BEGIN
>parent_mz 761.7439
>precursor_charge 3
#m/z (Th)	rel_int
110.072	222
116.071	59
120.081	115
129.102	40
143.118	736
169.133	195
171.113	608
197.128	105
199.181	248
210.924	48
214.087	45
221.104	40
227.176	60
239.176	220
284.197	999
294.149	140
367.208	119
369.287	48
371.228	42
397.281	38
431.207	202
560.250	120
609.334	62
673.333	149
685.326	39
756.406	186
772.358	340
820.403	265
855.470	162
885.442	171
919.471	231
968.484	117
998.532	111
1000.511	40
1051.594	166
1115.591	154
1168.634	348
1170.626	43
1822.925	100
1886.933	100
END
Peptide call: GLLISAIRDNDPVVFLEHM(ox)K
Posterior probability: 0.99
Not ruled out: n/a
Molecular formula: C102H167N27O30S
Theoretical neutral mass: 2282.2093 Da
Intensity explained: 81%
Bond coverage: 10 of 19
Source protein: Pyruvate dehydrogenase E1 component subunit beta (pdhB, P21882)
Protein positions: 156-175
Taxon: Bacillus subtilis
Order not fixed by the main ion series: G1-L2, S5-D11, P12-V13, M19-K20
Annotated peaks:
* 110.072 = immonium H
* 120.081 = immonium F
* 129.102 = y1-H2O
* 143.118 = a2
* 169.133 = PV-CO internal
* 171.113 = b2
* 197.128 = PV internal
* 199.181 = LL-CO internal
* 227.176 = LL internal
* 284.197 = b3
* 294.149 = y2
* 367.208 = y3-CH4SO
* 369.287 = a4
* 397.281 = b4
* 431.207 = y3
* 560.250 = y4
* 609.334 = y5-CH4SO
* 673.333 = y5
* 756.406 = y6-CH4SO
* 820.403 = y6
* 855.470 = y7-CH4SO
* 919.471 = y7
* 1000.511 = y17^2
* 1051.594 = y9-CH4SO
* 1115.591 = y9
* 1168.634 = b11
* 1886.933 = y16

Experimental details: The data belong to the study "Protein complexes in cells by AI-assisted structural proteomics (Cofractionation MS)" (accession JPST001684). The specimen is from Bacillus subtilis subsp. subtilis str. 168. Sample conditions: strain: 168. Proteins were proteolysed with trypsin. Note that the instrument was Q Exactive.